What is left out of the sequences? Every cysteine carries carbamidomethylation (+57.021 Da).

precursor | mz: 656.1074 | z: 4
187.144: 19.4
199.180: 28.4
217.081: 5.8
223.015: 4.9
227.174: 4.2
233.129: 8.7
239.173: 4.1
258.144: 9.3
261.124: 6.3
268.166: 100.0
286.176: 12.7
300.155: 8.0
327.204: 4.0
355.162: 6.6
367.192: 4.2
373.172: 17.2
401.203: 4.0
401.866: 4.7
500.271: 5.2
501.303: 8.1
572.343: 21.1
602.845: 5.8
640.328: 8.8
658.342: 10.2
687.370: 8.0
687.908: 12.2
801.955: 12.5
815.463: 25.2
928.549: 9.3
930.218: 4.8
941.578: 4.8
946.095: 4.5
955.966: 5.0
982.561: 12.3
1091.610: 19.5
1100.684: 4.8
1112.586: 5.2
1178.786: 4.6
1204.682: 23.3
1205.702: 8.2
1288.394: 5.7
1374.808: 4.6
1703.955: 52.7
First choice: ATILGSDPYTDLAVLYIKDAPKEK, 99%
Modifications: none; Theoretical neutral mass: 2620.4000 Da; Bond coverage: 12 of 23; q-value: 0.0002; Protein match: Putative 2-alkenal reductase (NVIE_011300, A0A060HP70); Position in protein: 143-166; Residues the ladder does not order: A1-I3, L4-D7, P8-Y9, D11-L12, A13-V14, P21-K24
Matched peaks: b(3)-H2O 268.166; y(15) 1703.955; int(IL-CO) 199.180; y(7) 815.463; y(10) 1204.682; y(5) 572.343; y(9) 1091.610; int(LGSD) 373.172; b(3) 286.176; y(14) 2+ 801.955; y(12) 2+ 687.908; b(7) 658.342; y(2)-H2O 258.144; y(8) 928.549; b(7)-H2O 640.328; int(PY-CO) 233.129; y(4) 501.303; y(6) 687.370; int(DLA) 300.155; int(PY) 261.124; int(TD) 217.081; y(10) 2+ 602.845; y(12) 1374.808; int(IL) 227.174; int(TDLA) 401.203

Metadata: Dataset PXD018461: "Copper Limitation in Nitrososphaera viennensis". Organism: Nitrososphaera viennensis EN76. Experimental condition: strain: EN76; material: cells; treatment: copper limitation (TETA chelator); time: 13 days; extract: TRIzol protein extract. The digestion used trypsin. MS/MS acquired on Q Exactive Plus. Fragments with a clear isotope pattern were recalculated as singly charged ions.